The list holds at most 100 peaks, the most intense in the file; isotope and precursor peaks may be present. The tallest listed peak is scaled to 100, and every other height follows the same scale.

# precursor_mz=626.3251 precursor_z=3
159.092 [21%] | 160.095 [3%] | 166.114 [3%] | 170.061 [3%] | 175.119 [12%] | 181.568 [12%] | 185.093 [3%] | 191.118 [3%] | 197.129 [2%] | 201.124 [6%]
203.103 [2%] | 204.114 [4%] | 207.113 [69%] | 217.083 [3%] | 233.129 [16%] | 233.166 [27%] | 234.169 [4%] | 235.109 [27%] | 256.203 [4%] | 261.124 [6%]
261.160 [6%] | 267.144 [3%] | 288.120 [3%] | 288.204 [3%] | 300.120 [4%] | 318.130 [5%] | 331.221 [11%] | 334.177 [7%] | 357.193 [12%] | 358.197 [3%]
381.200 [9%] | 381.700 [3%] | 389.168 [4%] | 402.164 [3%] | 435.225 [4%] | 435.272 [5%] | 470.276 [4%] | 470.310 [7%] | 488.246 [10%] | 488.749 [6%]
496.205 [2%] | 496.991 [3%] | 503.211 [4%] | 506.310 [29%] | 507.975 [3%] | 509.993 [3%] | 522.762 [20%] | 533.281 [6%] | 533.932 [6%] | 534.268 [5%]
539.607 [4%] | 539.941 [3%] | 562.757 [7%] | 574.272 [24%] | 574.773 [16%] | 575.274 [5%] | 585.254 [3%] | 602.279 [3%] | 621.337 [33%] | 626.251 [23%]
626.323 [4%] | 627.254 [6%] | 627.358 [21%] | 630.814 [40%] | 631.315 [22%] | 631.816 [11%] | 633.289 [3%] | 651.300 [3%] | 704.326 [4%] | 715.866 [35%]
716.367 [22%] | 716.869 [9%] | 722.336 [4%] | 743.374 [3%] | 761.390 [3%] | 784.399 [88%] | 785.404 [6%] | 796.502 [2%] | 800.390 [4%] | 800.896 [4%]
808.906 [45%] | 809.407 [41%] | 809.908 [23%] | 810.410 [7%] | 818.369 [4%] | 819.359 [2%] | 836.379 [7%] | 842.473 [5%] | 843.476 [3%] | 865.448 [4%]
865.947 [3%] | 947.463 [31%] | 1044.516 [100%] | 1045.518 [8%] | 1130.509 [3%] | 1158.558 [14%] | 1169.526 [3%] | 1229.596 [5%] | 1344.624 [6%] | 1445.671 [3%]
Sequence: FIWK(ac)IGDVDIDSDRR (very strong)
Monoisotopic mass: 1875.9479 Da | Explained intensity: 40% | From protein: Arginine permease CAN1 (CAN1, P04817) | Location: 552-566 | Species: Saccharomyces cerevisiae | Order not fixed by the main ion series: G6-D7, V8-D9, I10-D11, S12-D13
Peak annotations:
- 159.09: imm. W
- 160.10: imm. W iso1
- 166.11: y2^2+
- 175.12: y1
- 233.17: a2
- 234.17: a2 iso1
- 261.16: b2
- 267.14: y4^2+
- 331.22: y2
- 381.20: y6^2+
- 381.70: y6^2+ iso1
- 470.28: IWK(ac) internal
- 488.25: y8^2+
- 488.75: y8^2+ iso1
- 533.28: y4
- 539.61: y13^3+
- 539.94: y13^3+ iso1
- 574.27: y10^2+
- 574.77: y10^2+ iso1
- 575.27: y10^2+ iso2
- 626.32: parent^3+
- 630.81: y11^2+
- 631.32: y11^2+ iso1
- 631.82: y11^2+ iso2
- 715.87: y12^2+
- 716.37: y12^2+ iso1
- 716.87: y12^2+ iso2
- 743.37: y6-18
- 761.39: y6
- 800.39: y13-17^2+
- 800.90: y13-17^2+ iso1
- 808.91: y13^2+
- 809.41: y13^2+ iso1
- 809.91: y13^2+ iso2
- 810.41: y13^2+ iso3
- 865.45: y14^2+
- 865.95: y14^2+ iso1
- 1130.51: y10-17

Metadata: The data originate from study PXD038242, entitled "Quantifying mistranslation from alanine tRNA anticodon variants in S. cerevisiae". The sample originates from Saccharomyces cerevisiae. Proteins were proteolysed with trypsin. MS/MS on Orbitrap Eclipse, fragmentation by HCD.